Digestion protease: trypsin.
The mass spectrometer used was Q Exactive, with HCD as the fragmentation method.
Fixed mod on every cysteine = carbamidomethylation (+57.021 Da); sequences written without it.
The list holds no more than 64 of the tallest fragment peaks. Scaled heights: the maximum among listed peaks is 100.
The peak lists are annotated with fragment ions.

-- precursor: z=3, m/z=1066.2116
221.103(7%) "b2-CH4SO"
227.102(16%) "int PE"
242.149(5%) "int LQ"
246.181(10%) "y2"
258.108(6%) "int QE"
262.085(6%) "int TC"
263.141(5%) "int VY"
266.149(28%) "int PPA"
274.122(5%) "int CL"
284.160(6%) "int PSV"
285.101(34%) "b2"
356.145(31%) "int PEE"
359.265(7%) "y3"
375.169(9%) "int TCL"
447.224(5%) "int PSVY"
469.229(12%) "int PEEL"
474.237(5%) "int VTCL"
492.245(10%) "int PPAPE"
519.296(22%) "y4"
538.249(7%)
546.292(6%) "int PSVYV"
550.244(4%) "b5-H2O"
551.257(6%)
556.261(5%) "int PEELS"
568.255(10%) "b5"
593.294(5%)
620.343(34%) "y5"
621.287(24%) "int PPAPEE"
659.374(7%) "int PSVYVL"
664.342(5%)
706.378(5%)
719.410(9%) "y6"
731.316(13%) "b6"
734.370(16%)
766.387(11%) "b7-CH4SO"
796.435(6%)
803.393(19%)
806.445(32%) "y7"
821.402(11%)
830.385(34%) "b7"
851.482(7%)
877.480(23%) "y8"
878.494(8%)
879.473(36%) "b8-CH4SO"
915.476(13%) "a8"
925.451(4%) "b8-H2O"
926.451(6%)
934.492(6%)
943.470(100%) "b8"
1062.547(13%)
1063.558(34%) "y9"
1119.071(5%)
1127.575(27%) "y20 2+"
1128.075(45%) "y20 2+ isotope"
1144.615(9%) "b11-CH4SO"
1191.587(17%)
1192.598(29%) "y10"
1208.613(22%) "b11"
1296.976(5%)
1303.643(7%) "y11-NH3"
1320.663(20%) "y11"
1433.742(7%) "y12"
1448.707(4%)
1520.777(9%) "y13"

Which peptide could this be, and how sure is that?
HM(ox)PSVYVLPPAPEELSLQEWASVTCLVK - 0.99

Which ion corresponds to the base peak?
The ion b8 gives the peak at m/z 943.470; it corresponds to the first 8 residues (HMPSVYVL), charge 1+.

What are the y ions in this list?
y2, y3, y4, y5, y6, y7, y8, y9, y10, y11, y12, y13 and y20.

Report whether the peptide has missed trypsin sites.
Missed cleavages: none.